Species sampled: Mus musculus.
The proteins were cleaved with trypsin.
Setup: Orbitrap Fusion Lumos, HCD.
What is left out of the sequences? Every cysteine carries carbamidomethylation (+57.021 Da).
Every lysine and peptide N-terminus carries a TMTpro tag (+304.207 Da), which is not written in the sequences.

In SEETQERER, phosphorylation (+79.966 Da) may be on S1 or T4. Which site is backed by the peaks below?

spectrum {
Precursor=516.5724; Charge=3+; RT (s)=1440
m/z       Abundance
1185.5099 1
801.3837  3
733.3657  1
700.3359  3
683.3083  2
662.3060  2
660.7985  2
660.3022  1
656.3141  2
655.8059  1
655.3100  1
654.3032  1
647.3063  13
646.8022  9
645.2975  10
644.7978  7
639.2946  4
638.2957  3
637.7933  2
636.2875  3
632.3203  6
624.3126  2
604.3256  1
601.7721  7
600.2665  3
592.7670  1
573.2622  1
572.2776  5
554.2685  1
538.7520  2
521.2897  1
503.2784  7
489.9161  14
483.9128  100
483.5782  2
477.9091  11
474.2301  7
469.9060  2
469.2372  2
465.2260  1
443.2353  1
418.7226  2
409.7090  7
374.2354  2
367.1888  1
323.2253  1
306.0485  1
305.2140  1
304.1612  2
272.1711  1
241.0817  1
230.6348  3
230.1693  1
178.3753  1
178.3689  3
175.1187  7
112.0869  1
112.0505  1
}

The evidence from y6^2+ at 409.7090, y7^2+ at 474.2301 and y8^2+ at 538.7520 fits S1 and not T4. The site of modification is S1; the peptide is S(ph)EETQERER.

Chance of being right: 99%
Labelled peaks: 175.12 [y1], 304.16 [y2], 230.63 [y3^2+], 409.71 [y6^2+], 474.23 [y7^2+], 538.75 [y8^2+], 443.24 [y3-NH3], 572.28 [y4-NH3], 700.34 [y5-NH3], 801.38 [y6-NH3], 465.23 [y7-H2O^2+], 503.28 [b2-H3PO4], 632.32 [b3-H3PO4], 733.37 [b4-H3PO4], 573.26 [a2], 483.91 [precursor-H3PO4^3+], 112.09 [imm(R-NH3)], 305.21 [cleaved tag]